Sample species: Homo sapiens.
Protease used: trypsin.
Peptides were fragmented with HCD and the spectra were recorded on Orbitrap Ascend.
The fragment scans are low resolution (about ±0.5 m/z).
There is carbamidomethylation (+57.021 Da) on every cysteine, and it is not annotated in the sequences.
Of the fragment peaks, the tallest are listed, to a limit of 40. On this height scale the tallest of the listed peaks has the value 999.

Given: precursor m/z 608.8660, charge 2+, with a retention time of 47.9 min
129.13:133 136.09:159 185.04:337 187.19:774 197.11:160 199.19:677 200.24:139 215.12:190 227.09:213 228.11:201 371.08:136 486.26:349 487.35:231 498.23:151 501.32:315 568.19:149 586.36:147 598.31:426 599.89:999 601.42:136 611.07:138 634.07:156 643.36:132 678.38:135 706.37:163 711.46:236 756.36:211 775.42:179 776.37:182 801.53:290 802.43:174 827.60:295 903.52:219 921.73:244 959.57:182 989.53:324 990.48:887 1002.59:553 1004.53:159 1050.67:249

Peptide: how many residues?
Its length is 10 residues.

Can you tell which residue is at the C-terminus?
R = arginine.

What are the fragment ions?
  185.04 y(1) +R[Label:13C(6)15N(4)]
  711.46 y(6)
  921.73 y(8) +PL
  1050.67 y(9) +E
  706.37 b(6)
  903.52 y(8)-H2O
  801.53 b(7)-H2O
  599.89 precursor-H2O^2
  802.43 b(7)-H2O isotope

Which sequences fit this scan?
R[Label:13C(6)15N(4)]EPLSLINVR[Label:13C(6)15N(4)]
Estimated confidence: very high

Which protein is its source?
Serine/threonine-protein phosphatase PGAM5, mitochondrial (PGAM5, Q96HS1), residues 65 to 74.